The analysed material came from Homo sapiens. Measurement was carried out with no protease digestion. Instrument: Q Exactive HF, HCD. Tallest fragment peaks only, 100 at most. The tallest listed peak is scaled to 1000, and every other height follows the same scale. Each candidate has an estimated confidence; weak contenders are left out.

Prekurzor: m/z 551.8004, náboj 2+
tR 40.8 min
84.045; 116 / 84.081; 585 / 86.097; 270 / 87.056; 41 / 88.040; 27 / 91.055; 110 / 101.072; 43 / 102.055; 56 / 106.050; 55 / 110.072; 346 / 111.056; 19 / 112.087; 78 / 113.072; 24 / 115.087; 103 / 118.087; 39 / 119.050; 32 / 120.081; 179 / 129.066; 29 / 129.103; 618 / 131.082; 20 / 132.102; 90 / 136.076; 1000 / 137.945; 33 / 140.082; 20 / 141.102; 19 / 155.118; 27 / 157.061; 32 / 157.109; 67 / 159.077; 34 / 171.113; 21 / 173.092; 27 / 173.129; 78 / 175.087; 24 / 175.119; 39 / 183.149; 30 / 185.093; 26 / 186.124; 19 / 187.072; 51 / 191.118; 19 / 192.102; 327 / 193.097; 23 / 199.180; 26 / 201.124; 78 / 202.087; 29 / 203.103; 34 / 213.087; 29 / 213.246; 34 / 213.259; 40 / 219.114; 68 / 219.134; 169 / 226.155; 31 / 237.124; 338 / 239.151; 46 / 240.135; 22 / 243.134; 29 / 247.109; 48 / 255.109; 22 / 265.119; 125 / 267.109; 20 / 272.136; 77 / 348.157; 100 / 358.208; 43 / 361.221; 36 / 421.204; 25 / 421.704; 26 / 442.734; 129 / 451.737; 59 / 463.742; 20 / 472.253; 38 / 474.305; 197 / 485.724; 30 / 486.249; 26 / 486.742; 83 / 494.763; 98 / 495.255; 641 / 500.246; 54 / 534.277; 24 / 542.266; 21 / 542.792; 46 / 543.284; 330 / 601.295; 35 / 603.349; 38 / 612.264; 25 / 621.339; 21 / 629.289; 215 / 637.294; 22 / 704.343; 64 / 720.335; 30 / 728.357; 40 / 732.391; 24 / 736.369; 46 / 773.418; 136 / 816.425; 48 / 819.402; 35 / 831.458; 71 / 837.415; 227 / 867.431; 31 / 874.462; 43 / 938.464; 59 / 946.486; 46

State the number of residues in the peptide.
A total of 9 residues.

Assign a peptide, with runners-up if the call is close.
RDVEEVRSL, 0.99

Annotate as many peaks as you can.
| m/z | ion |
|---|---|
| 543.284 | parent-NH3^2 |
| 86.097 | immonium L/I |
| 629.289 | b5 |
| 474.305 | y4 |
| 219.134 | y2 |
| 442.734 | b7^2 |
| 84.045 | immonium E-H2O |
| 132.102 | y1 |
| 112.087 | immonium R-NH3 |
| 201.124 | y2-H2O |
| 272.136 | b2 |
| 831.458 | y7 |
| 102.055 | immonium E |
| 500.246 | b4 |
| 542.792 | parent-H2O^2 |
| 946.486 | y8 |
| 358.208 | y3-NH3 |
| 728.357 | b6 |
| 603.349 | y5 |
| 472.253 | a4 |
| 601.295 | a5 |
| 867.431 | b7-NH3 |
| 88.040 | immonium D |
| 486.249 | b8^2 |
| 612.264 | b5-NH3 |
| 732.391 | y6 |
| 255.109 | b2-NH3 |
Probable co-eluting peptide: YTTDRVM[Oxidation]TV (2+), giving y1 118.087, b2 265.119, y5 621.339, b5 637.294, b6 736.369, y7 837.415, y8 938.464